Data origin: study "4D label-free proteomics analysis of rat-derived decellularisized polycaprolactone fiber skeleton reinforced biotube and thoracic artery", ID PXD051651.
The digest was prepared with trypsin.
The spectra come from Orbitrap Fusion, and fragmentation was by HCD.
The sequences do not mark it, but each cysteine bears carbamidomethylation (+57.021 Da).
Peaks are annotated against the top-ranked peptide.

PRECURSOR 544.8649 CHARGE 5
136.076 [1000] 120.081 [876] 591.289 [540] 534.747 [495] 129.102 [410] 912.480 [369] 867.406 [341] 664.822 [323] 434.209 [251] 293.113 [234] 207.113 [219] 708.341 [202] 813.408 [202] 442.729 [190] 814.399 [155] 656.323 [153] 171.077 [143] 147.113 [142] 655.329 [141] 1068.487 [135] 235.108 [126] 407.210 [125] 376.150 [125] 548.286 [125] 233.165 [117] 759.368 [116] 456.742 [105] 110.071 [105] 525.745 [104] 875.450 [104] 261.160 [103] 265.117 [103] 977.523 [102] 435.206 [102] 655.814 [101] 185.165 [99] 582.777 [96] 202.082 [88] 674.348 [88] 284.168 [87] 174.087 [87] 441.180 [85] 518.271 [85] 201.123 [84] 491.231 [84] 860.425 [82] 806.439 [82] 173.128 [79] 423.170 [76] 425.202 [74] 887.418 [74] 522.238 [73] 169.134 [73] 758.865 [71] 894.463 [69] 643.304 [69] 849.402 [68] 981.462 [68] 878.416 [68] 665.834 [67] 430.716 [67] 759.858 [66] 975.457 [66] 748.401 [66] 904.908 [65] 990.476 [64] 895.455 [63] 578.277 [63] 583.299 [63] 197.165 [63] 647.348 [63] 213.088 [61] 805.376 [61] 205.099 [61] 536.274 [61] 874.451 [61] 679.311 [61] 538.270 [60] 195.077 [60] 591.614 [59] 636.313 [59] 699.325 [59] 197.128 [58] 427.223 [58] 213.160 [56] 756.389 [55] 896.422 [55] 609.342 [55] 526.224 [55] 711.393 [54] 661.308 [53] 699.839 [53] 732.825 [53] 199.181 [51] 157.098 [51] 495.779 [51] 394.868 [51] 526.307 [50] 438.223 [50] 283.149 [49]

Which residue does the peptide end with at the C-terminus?
Lysine, written K.

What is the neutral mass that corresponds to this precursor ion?
The calculation (m/z − 1.00728) × 5 returns 2719.288 Da.

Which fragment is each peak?
147.113 = y1 +K | 284.168 = y2 +H | 518.271 = y4 +SF | 655.329 = y5 +H | 867.406 = y7 +PD | 434.209 = y7 2+ | 981.462 = y8 +N | 491.231 = y8 2+ | 1068.487 = y9 +S | 534.747 = y9 2+ | 591.289 = y10 2+ +L | 664.822 = y11 2+ +F | 708.341 = y12 2+ +S | 758.865 = y13 2+ +T | 904.908 = y15 2+ +YE | 202.082 = b2 +NS | 427.223 = b4 +KP | 526.307 = b5 +V | 756.389 = b7 +TE | 813.408 = b8 +G | 407.210 = b8 2+ | 912.480 = b9 +V | 456.742 = b9 2+ | 538.270 = b10 2+ +Y | 129.102 = y1-H2O | 849.402 = y7-H2O | 425.202 = y7-H2O 2+ | 525.745 = y9-H2O 2+ | 526.224 = y9-NH3 2+ | 582.777 = y10-NH3 2+ | 655.814 = y11-H2O 2+ | 699.325 = y12-H2O 2+ | 609.342 = b6-H2O | 894.463 = b9-H2O | 895.455 = b9-NH3 | 174.087 = a2 | 157.098 = internal GV | 169.134 = internal PV-CO | 173.128 = internal VT-CO | 197.128 = internal PV | 201.123 = internal VT | 207.113 = internal SF-CO | 213.088 = internal PD | 233.165 = internal FL-CO | 235.108 = internal SF | 261.160 = internal FL | 265.117 = internal YE-CO | 293.113 = internal YE | 110.071 = imm H | 120.081 = imm F | 136.076 = imm Y | 759.368 = y13 2+ iso1

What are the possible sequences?
NSKPVTEGVYETSFLSNPDHSFHK
ID confidence: 99%

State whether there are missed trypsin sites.
Zero missed sites.

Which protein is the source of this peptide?
MHC class II antigen (BA1, Q5UT87), residues 151 to 174 (shared; other genes: 5).